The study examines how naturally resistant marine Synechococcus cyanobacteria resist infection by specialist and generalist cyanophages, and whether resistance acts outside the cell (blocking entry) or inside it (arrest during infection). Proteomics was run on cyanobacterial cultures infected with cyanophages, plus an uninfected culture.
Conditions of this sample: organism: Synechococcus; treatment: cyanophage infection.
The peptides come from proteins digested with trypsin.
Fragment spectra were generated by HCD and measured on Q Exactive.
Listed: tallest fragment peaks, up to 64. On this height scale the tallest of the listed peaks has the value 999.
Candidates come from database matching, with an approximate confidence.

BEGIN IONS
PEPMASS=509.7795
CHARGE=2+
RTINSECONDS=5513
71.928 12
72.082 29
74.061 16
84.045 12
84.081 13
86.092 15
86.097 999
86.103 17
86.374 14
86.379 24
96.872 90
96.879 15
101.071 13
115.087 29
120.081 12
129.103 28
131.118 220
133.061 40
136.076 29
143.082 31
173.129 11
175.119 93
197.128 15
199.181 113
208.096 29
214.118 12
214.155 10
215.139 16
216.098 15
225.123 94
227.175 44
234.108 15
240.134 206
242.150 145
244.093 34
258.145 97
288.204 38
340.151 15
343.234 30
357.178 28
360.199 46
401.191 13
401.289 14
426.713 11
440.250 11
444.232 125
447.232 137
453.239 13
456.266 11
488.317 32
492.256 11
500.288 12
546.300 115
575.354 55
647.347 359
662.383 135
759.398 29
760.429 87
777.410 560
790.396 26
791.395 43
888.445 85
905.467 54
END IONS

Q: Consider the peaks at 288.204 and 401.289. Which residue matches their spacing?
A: The match is leucine or isoleucine (L/I): gap 113.085, residue mass 113.084.

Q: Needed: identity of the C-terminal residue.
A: Arginine, symbol R.

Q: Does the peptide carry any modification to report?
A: No, there is none to report.

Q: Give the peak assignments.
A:
175.119	y1 +R
288.204	y2 +L
401.289	y3 +L
488.317	y4 +S
575.354	y5 +S
662.383	y6 +S
777.410	y7 +D
905.467	y8 +Q
453.239	y8^2
242.150	b2 +LQ
357.178	b3 +D
759.398	y7-H2O
888.445	y8-NH3
444.232	y8-H2O^2
225.123	b2-NH3
340.151	b3-NH3
214.155	a2
199.181	internal LL-CO
216.098	internal QD-CO
227.175	internal LL
244.093	internal QD
84.045	immonium Q-NH3
86.097	immonium L/I
101.071	immonium Q

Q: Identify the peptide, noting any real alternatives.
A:
1) LQDSSSLLR, 0.99
Probably mixed in: GSLITVSGGAR, 2+, precursor 509.29. Ions: b3 258.145, y4 360.199, y5 447.232, y6 546.300, y7 647.347, y8 760.429